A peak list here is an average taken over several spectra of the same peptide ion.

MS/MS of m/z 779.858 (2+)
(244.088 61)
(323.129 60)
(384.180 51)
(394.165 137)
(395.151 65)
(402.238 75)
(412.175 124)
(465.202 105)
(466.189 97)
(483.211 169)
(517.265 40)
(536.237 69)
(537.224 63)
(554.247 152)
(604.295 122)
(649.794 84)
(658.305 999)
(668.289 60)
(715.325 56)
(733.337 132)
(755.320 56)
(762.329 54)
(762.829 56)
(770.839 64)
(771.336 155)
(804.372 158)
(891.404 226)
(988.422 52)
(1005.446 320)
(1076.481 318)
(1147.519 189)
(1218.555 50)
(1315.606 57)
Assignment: ENPAAANSAESDGLGR
Confidence in the match: 0.99
Modifications: none
Formula: C61H99N21O27
Monoisotopic mass: 1557.7019 Da
Bonds covered: 12 of 15
Order not fixed by the main ion series: G13-R16
Assigned peaks:
* 244.088 = b2
* 323.129 = b3-H2O
* 384.180 = a4
* 394.165 = b4-H2O
* 395.151 = b4-NH3
* 402.238 = y4
* 412.175 = b4
* 465.202 = b5-H2O
* 466.189 = b5-NH3
* 483.211 = b5
* 517.265 = y5
* 536.237 = b6-H2O
* 537.224 = b6-NH3
* 554.247 = b6
* 604.295 = y6
* 649.794 = y14-NH3++
* 658.305 = y14++
* 668.289 = b7
* 715.325 = y15++
* 733.337 = y7
* 755.320 = b8
* 770.839 = precursor-H2O++
* 771.336 = precursor-NH3++
* 804.372 = y8
* 891.404 = y9
* 988.422 = y10-NH3
* 1005.446 = y10
* 1076.481 = y11
* 1147.519 = y12
* 1218.555 = y13
* 1315.606 = y14

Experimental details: Sample origin: Zea mays. Fragmentation was carried out by CID.